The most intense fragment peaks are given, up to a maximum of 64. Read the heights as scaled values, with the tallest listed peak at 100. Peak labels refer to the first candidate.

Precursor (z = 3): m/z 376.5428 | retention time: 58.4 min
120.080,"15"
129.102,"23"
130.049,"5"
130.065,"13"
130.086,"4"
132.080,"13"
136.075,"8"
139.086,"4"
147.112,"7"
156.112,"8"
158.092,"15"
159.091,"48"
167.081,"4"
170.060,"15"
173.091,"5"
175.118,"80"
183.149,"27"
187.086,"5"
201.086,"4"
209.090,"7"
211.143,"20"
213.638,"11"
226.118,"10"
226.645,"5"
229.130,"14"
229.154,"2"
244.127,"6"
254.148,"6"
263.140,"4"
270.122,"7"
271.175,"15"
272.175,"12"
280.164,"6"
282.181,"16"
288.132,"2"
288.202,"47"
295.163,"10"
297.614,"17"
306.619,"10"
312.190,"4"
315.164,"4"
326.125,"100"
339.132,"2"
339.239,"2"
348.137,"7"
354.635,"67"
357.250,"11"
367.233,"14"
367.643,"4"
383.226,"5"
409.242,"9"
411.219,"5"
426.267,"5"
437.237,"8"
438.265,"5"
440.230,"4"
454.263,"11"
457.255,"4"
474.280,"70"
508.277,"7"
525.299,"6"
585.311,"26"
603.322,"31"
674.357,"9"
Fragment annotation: y(1) 175.12; y(2) 288.20; y(3) 474.28; y(4) 603.32; y(5) 674.36; b(2) 244.13; b(4) 454.26; b(5) 525.30; y(1)-NH3 158.09; y(2)-NH3 271.18; y(3)-NH3 457.26; y(3)-NH3²⁺ 229.13; y(4)-H2O 585.31; b(2)-H2O 226.12; b(4)-NH3 437.24; b(5)-NH3 508.28; b(5)-H2O²⁺ 254.15; a(4) 426.27; internal AE-CO 173.09; internal PL-CO 183.15; internal AE 201.09; internal PL 211.14; internal PLA 282.18; internal KPL 339.24; internal PLAE 411.22; imm W 159.09
Assignment: DKPLAEWLR, probability 0.98
Precursor mass error: -6.1 ppm; Cleavages seen: 6 of 8; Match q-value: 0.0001; Protein match: Phosphatidylinositol 4-phosphate 3-kinase C2 domain-containing subunit alpha (Pik3c2a, Q61194); Location: 1208-1216; Taxon: Mus musculus; Neutral mass: 1126.607 Da; Residues the ladder does not order: D1-K2, P3-L4

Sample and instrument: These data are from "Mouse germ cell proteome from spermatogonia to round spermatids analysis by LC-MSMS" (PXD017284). Species sampled: Mus musculus. The proteins were cleaved with trypsin. Setup: Q Exactive HF, HCD.